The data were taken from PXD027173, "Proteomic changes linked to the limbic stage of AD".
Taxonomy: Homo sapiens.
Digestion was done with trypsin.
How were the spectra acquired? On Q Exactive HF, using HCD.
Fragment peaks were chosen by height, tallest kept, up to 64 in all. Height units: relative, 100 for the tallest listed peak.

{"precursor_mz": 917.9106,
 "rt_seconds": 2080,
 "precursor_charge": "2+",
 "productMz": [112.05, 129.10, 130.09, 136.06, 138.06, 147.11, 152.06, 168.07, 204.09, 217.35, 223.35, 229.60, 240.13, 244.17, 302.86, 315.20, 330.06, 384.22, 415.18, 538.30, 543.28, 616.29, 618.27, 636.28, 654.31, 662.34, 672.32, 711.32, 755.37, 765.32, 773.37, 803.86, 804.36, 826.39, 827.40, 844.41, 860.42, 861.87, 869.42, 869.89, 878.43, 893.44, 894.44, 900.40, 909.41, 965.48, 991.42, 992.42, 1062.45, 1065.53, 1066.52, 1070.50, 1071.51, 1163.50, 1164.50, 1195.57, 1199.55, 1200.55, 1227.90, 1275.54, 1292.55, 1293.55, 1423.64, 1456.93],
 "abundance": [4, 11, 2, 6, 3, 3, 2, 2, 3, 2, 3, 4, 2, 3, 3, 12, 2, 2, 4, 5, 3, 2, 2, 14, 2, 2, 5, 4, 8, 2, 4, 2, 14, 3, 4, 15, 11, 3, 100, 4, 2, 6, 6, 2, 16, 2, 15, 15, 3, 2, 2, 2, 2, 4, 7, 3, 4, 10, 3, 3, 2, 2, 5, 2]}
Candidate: LDGEKETAPEEPGS[+79.9663]PAK (99%)
PTMs: phosphorylation on S14
Calculated monoisotopic mass: 1833.8034 Da
Precursor mass error: +1.8 ppm
Matched intensity: 38%
Protein's organism: Homo sapiens
Specificity: one end was not made by the enzyme
Order not fixed by the main ion series: L1-D2, G3-E4, P9-E10, P12-S14, P15-A16
Ion assignments: {"y1-H2O": 129.10, "y1-NH3": 130.09, "y1": 147.11, "y3": 315.20, "y4-H3PO4": 384.22, "b4": 415.18, "y6-H3PO4": 538.30, "b5": 543.28, "y6-H2O": 618.27, "y6": 636.28, "b6-H2O": 654.31, "b6": 672.32, "y7": 765.32, "b7": 773.37, "y15++": 803.86, "b8-H2O": 826.39, "b8": 844.41, "y9-H3PO4": 893.44, "y9-H3PO4 isotope": 894.44, "y9": 991.42, "y9 isotope": 992.42, "y10": 1062.45, "y11-H3PO4": 1065.53, "b10": 1070.50, "b10 isotope": 1071.51, "y11": 1163.50, "b11": 1199.55, "y12": 1292.55, "y12 isotope": 1293.55}